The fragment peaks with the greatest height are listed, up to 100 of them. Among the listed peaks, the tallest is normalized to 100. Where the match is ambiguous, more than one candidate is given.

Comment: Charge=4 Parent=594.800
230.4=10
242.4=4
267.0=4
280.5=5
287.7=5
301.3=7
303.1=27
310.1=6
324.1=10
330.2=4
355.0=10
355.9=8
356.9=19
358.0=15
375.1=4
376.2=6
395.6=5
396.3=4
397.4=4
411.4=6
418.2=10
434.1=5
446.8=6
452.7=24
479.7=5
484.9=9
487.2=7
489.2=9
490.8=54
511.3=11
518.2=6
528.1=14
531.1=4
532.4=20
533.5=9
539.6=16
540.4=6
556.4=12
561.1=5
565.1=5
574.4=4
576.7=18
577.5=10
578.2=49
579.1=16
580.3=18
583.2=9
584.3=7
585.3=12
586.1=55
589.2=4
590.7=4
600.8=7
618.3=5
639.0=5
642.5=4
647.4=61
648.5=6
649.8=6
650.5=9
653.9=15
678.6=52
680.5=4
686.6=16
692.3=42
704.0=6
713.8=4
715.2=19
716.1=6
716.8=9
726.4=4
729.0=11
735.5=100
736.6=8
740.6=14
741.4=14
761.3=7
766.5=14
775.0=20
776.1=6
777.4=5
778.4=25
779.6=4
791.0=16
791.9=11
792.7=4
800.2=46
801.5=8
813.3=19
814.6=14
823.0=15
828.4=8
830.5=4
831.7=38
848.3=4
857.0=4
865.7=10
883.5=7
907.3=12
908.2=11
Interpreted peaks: {"303.1": "y3", "418.2": "y4", "578.2": "y5", "715.2": "y6", "828.4": "y7", "678.6": "y10++", "735.5": "y11++", "490.8": "y11+++", "800.2": "y12++", "865.7": "y13++", "487.2": "b2", "647.4": "b3", "778.4": "b4", "907.3": "b5", "775.0": "b9++", "831.7": "b10++", "692.3": "b13+++", "579.1": "y5 iso1", "648.5": "b3 iso1", "716.1": "y6 iso1", "779.6": "b4 iso1"}
Possible peptides:
1. [+229.1629]-AWC[+57.0215]MENGLK[+229.1629]LHC[+57.0215]DGAR, 99%
PTMs: a TMT 6/10/11-plex tag on the N-terminus, carbamidomethylation on C3, a TMT 6/10/11-plex tag on K9 and carbamidomethylation on C12 | Chemical formula: C95[13C]8H164N28[15N]2O28S3 | Bonds covered: 10 of 15 | Protein: Low specificity L-threonine aldolase (GLY1, P37303) | Organism: Saccharomyces cerevisiae | Neutral mass: 2375.171 Da

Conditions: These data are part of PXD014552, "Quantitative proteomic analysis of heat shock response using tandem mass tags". Organism: Saccharomyces cerevisiae. Yeast proteome changes during the heat shock response were quantified with TMT 2-plex labelling to assess the precision of peptide-level quantitation using multinotch MS3. Each labelled mix combines two conditions, was fractionated by basic-pH reversed-phase chromatography, and was analysed as a series of fractions; three such experiments were run. Recorded for this sample: run type: fraction series; method: TMT 2-plex, multinotch SPS-MS3, Orbitrap Fusion; fraction: super-fraction 11. MS2 resolution: low (0.5 m/z tolerance).